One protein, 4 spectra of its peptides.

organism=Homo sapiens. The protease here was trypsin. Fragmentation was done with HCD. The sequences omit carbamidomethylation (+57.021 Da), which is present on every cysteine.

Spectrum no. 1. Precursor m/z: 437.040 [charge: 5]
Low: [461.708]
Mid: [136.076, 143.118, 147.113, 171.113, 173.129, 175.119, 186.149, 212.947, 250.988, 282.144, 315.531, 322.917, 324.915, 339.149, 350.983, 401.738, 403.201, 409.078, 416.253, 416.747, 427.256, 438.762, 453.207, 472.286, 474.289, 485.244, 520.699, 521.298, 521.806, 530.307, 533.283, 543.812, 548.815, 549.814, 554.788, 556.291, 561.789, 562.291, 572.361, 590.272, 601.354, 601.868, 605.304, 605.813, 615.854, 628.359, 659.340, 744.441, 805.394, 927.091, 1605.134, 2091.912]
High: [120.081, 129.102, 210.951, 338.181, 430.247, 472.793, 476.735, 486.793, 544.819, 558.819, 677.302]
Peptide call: YRGVRIGGISGIFKSHDYR
Probability correct: 0.99
Explained peaks:
- immonium F, 120.081
- immonium Y, 136.076
- int IG-CO, 143.118
- int IG, 171.113
- y1, 175.119
- y2, 338.181
- y5++, 339.149
- b7++, 401.738
- y6++, 403.201
- b8++, 430.247
- y3, 453.207
- y7++, 476.735
- b9++, 486.793
- b10-H2O++, 521.298
- b10++, 530.307
- y8++, 533.283
- b11-H2O++, 549.814
- b11++, 558.819
- y9++, 561.789
- y9++ iso1, 562.291
- y4, 590.272
- y10++, 605.304
- y5, 677.302
- y6, 805.394

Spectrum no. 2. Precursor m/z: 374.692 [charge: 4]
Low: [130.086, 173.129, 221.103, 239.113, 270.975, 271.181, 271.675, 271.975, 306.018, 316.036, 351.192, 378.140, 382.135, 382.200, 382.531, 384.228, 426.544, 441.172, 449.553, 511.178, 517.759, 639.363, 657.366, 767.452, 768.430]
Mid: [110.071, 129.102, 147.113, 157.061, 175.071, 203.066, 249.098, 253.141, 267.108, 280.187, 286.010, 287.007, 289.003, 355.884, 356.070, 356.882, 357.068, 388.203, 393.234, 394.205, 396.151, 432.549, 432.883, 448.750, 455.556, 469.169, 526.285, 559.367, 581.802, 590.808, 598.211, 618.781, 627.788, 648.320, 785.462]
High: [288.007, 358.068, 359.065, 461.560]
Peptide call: LSDEHEPEQRKK
Probability correct: 0.99
Explained peaks:
- immonium H, 110.071
- y1-H2O, 129.102
- y1-NH3, 130.086
- y1, 147.113
- a2, 173.129
- y4-NH3++, 271.675
- y4++, 280.187
- y8+++, 351.192
- int EHE-H2O, 378.140
- int DEH, 382.135
- y6-H2O++, 384.228
- y6++, 393.234
- y9+++, 394.205
- int EHE, 396.151
- y10+++, 432.549
- y10+++ iso1, 432.883
- y7-H2O++, 448.750
- y11+++, 461.560
- int SDEH, 469.169
- int DEHE, 511.178
- y8++, 526.285
- y4, 559.367
- y9-H2O++, 581.802
- y9++, 590.808
- y10++, 648.320
- y6-H2O, 767.452
- y6-NH3, 768.430
- y6, 785.462

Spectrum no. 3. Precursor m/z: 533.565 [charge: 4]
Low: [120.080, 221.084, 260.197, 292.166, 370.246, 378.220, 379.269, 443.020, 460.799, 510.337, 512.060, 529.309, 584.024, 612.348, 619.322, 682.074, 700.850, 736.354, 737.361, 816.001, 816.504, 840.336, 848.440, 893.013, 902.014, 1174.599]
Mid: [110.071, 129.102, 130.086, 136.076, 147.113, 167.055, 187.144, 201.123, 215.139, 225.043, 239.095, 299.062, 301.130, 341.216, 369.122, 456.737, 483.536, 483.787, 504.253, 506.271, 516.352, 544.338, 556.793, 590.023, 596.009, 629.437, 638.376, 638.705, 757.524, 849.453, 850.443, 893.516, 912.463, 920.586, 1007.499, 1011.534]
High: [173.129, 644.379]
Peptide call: SIYHVRNIEVYKLKQLK
Probability correct: 0.99
Explained peaks:
- immonium H, 110.071
- y1-H2O, 129.102
- y1-NH3, 130.086
- immonium Y, 136.076
- y1, 147.113
- a2, 173.129
- b2, 201.123
- y2, 260.197
- int YK, 292.166
- int YH, 301.130
- y3-H2O, 370.246
- y6++, 379.269
- y7++, 460.799
- y15++++, 483.536
- y15++++ iso1, 483.787
- y8++, 510.337
- y4, 516.352
- precursor-NH3++++, 529.309
- y13+++, 544.338
- b9++, 556.793
- y14+++, 590.023
- y5, 629.437
- y15+++, 644.379
- y16+++, 682.074
- y6, 757.524
- y13++, 816.001
- y13++ iso1, 816.504
- y7, 920.586

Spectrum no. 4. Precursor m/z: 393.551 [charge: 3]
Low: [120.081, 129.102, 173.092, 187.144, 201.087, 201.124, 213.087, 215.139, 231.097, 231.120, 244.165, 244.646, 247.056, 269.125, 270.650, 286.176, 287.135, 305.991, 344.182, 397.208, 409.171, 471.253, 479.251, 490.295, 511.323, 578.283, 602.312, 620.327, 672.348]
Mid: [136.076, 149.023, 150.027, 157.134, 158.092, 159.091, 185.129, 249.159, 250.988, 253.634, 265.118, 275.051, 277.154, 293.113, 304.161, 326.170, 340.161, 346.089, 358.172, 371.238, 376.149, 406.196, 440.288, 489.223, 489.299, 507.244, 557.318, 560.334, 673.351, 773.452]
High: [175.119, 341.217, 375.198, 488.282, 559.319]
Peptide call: IYETLALAER
Probability correct: 0.99
Explained peaks:
- immonium Y, 136.076
- int LA-CO, 157.134
- y1-NH3, 158.092
- int AE-CO, 173.092
- y1, 175.119
- int LA, 185.129
- int TL-CO, 187.144
- int AE, 201.087
- int ET-H2O, 213.087
- int TL, 215.139
- int ET, 231.097
- y4++, 244.646
- a2, 249.159
- int YE-CO, 265.118
- b2, 277.154
- int TLA, 286.176
- y2-NH3, 287.135
- int YE, 293.113
- y2, 304.161
- int ETL-H2O, 326.170
- int ETL, 344.182
- y3-NH3, 358.172
- y3, 375.198
- b3, 406.196
- y4-NH3, 471.253
- a4, 479.251
- y4, 488.282
- b4, 507.244
- y5, 559.319
- b5-H2O, 602.312
- b5, 620.327
- b6-H2O, 673.351
- y7, 773.452

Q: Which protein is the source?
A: Lariat debranching enzyme (DBR1, Q9UK59).

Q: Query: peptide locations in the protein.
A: IYETLALAER (16-25), YRGVRIGGISGIFKSHDYR (115-133), SIYHVRNIEVYKLKQLK (149-165), LSDEHEPEQRKK (513-524).

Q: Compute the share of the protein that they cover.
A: Coverage = 58/544 residues = 11%.